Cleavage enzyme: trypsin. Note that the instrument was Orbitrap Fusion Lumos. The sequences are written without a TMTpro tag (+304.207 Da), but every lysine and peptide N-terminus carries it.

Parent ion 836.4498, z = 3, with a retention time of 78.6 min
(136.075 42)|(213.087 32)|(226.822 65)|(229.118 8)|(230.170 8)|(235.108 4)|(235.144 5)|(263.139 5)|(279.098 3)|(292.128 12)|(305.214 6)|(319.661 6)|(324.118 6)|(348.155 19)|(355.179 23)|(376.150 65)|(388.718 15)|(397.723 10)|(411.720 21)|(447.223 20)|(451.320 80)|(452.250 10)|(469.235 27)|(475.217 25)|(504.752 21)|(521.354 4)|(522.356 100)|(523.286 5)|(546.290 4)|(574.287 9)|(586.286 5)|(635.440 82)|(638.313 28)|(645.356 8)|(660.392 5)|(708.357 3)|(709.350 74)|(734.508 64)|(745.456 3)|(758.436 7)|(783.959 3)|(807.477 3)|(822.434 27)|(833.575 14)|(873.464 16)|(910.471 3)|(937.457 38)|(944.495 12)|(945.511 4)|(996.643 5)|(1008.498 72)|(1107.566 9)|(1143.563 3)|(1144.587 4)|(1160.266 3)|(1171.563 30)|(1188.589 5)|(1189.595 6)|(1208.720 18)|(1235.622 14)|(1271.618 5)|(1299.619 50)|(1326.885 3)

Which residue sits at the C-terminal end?
Lysine, symbol K.

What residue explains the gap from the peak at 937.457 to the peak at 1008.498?
The two peaks differ by 71.041; this matches alanine (A), residue mass 71.037.

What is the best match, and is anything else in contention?
M[Oxidation]ADAIDAYQPDYVVLAK (prob. 99%)

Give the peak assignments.
522.356,y2
635.440,y3
451.320,y1
709.350,b4
1008.498,b7
376.150,int. PDY
734.508,y4
1299.619,b9
136.075,immonium Y
937.457,b6
213.087,int. PD
1171.563,b8
638.313,b3
822.434,b5
475.217,int. PDYV
1208.720,y8
873.464,b6-CH4SO
833.575,y5
1235.622,b9-CH4SO
944.495,b7-CH4SO
292.128,int. YQ
452.250,b1
574.287,int. PDYVV
1107.566,b8-CH4SO
645.356,b4-CH4SO
229.118,int. ID
758.436,b5-CH4SO
305.214,intact tag
263.139,int. YV
523.286,b2
996.643,y6
235.144,int. YV-CO
1271.618,a9
235.108,int. AY
1143.563,a8
279.098,int. DY